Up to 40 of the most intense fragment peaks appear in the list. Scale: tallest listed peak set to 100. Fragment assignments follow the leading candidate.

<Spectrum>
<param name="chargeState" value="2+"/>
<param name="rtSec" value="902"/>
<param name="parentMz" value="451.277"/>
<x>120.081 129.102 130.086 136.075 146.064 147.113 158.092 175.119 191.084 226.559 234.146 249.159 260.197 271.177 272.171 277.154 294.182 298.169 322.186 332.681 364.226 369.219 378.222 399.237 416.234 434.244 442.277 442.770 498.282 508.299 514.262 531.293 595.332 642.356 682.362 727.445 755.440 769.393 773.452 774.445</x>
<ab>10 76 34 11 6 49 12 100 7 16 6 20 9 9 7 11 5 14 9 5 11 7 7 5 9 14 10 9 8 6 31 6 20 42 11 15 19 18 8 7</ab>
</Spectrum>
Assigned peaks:
| m/z | ion |
|---|---|
| 147.113 | y1 +K |
| 260.197 | y2 +I |
| 399.237 | b3 +RLE |
| 514.262 | b4 +D |
| 642.356 | b5 +K |
| 755.440 | b6 +I |
| 378.222 | b6^2+ |
| 129.102 | y1-18 |
| 130.086 | y1-17 |
| 369.219 | b6-18^2+ |
| 727.445 | a6 |
Putative peptide: RLEDKIK - 0.95
Formula: C39H72N12O12 | Explained intensity: 43% | Precursor neutral mass: 900.539 Da | Stretches of unproven order: R1-E3

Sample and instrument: The analysed material came from Fervidobacterium pennivorans DSM 9078. Experimental condition: strain: DSM 9078; genome: CP003260. Cleavage enzyme: trypsin. The mass spectrometer was Orbitrap Exploris 480.